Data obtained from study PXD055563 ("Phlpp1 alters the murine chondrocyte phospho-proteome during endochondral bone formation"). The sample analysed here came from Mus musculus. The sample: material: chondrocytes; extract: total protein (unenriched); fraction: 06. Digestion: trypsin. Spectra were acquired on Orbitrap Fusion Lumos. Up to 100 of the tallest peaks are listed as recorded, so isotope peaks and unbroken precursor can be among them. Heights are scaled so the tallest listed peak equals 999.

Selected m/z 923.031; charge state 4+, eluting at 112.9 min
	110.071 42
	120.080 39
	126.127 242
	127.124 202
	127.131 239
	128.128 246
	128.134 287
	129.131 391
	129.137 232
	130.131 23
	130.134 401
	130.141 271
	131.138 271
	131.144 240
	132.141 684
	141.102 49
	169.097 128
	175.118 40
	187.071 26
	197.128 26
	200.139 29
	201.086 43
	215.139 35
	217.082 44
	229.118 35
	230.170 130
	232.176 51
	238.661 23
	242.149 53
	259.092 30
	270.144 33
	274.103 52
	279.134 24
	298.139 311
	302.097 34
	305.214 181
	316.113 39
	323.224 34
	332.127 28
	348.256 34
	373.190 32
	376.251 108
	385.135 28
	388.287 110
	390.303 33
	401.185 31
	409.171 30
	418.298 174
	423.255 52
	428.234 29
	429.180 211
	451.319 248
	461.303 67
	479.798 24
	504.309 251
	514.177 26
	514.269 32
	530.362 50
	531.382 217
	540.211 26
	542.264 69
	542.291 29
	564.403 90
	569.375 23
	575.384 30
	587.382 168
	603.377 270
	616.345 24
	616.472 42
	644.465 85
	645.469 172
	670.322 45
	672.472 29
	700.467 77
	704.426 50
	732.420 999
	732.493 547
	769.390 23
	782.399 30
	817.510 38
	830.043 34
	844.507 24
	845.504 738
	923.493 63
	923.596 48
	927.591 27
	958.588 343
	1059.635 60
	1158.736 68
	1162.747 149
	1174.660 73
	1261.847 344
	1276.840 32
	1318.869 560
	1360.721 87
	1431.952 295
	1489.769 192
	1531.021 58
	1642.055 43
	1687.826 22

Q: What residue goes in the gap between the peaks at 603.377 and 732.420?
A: Subtraction gives 129.043, which matches the residue mass of glutamate (E) (129.043).

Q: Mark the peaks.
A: reporter ion at 126.127 | reporter ion at 127.124 | reporter ion at 127.131 | reporter ion at 128.128 | reporter ion at 128.134 | reporter ion at 129.131 | reporter ion at 129.137 | reporter ion at 130.131 | reporter ion at 130.134 | reporter ion at 130.141 | reporter ion at 131.138 | reporter ion at 131.144 | reporter ion at 132.141 | internal PA-28 at 141.102 | internal PA at 169.097 | internal GE at 187.071 | internal IT-18 at 197.128 | internal AE at 201.086 | internal IT at 215.139 | internal TD at 217.082 | internal VE at 229.118 | internal IQ at 242.149 | internal EE at 259.092 | internal TDG at 274.103 | internal EPA at 298.139 | internal DGE at 302.097 | intact tag at 305.214 | internal GEE at 316.113 | internal AEM at 332.127 | a(1) at 348.256 | internal MIQ at 373.190 | b(1) at 376.251 | internal PAEM at 429.180 | y(1) at 451.319 | b(2) at 504.309 | internal PK(+304.21) at 530.362 | internal PAEMI at 542.264 | y(2) at 564.403 | a(3) at 575.384 | internal GPK(+304.21) at 587.382 | b(3) at 603.377 | internal PAEMIQ at 670.322 | internal LGPK(+304.21) at 700.467 | a(4) at 704.426 | b(4) at 732.420 | y(4) at 732.493 | a(5) at 817.510 | y(10)^2+ at 830.043 | b(5) at 845.504 | b(6) at 958.588 | b(7) at 1059.635 | b(8) at 1174.660 | y(6) at 1261.847 | y(7) at 1318.869 | b(10) at 1360.721 | y(8) at 1431.952 | b(11) at 1489.769 | y(9) at 1531.021 | y(10)-17 at 1642.055

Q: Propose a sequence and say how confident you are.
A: (+304.21)-AQVEIITDGEEPAEMIQVLGPK(+304.21)PALK(+304.21) [0.99]

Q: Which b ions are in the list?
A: b1, b2, b3, b4, b5, b6, b7, b8, b10 and b11.